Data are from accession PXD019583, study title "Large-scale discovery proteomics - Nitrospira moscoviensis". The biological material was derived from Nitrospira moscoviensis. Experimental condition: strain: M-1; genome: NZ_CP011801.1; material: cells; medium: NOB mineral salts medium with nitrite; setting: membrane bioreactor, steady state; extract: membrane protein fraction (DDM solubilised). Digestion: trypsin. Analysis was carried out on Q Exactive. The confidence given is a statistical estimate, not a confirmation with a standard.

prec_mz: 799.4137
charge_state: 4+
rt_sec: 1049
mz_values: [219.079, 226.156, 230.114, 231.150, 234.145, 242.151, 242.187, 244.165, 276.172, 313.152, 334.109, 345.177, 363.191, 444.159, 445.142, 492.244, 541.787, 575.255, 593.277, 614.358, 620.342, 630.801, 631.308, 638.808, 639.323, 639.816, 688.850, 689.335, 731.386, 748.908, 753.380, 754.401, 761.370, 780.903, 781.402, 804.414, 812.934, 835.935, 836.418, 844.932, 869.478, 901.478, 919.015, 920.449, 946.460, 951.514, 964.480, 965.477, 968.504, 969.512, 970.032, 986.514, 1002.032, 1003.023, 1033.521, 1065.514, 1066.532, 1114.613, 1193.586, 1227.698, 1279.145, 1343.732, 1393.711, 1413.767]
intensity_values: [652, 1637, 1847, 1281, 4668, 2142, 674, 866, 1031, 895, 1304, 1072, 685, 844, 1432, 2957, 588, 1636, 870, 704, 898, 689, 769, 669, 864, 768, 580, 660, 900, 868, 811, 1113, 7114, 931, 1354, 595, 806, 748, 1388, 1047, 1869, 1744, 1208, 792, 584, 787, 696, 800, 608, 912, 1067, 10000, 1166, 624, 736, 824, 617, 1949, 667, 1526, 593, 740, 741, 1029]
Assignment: KFTDKQSETQTVLQM[Oxidation]ADLKPKPATEESK
Confidence in the match: 0.99
PTMs: oxidation on M15 | Molecular formula: C137H228N36O49S | Mass error: +2.5 ppm | Explained intensity: 73% | Bonds covered: 17 of 27 | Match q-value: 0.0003 | Protein: Putative Nitrite oxidoreductase, cytochrome c containing membrane subunit (NITMOv2_3640, A0A0K2GHE3) | Protein positions: 161-188 | Species: Nitrospira moscoviensis | Observed mass: 3193.626 Da | Residues whose order the peaks leave open: K1-F2, T3-D4, Q6-E8, T11-V12, A16-D17, P20-K21, P22-A23, T24-E25, S27-K28
Peak annotations: 219.079 -> internal-M[Oxidation]A | 226.156 -> internal-KP | 230.114 -> internal-TQ | 234.145 -> y2 | 242.151 -> internal-LQ | 242.187 -> internal-LK | 276.172 -> b2 | 334.109 -> internal-M[Oxidation]AD | 345.177 -> y3-H2O | 363.191 -> y3 | 492.244 -> b4 | 593.277 -> y5 | 614.358 -> y11++ | 620.342 -> b5 | 638.808 -> b11-H2O++ | 688.850 -> b12-NH3++ | 731.386 -> b6-NH3 | 748.908 -> y14-CH4SO++ | 761.370 -> y7 | 780.903 -> y14++ | 781.402 -> y14++ iso1 | 812.934 -> y15-CH4SO++ | 835.935 -> y15-H2O++ | 836.418 -> y15-NH3++ | 844.932 -> y15++ | 869.478 -> y16-CH4SO++ | 901.478 -> y16++ | 946.460 -> b8-H2O | 964.480 -> b8 | 965.477 -> b8 iso1 | 968.504 -> y9-H2O | 986.514 -> y9 | 1065.514 -> b9 | 1114.613 -> y10 | 1193.586 -> b10 | 1227.698 -> y11 | 1279.145 -> y23-H2O++ | 1393.711 -> b12 | 1413.767 -> y13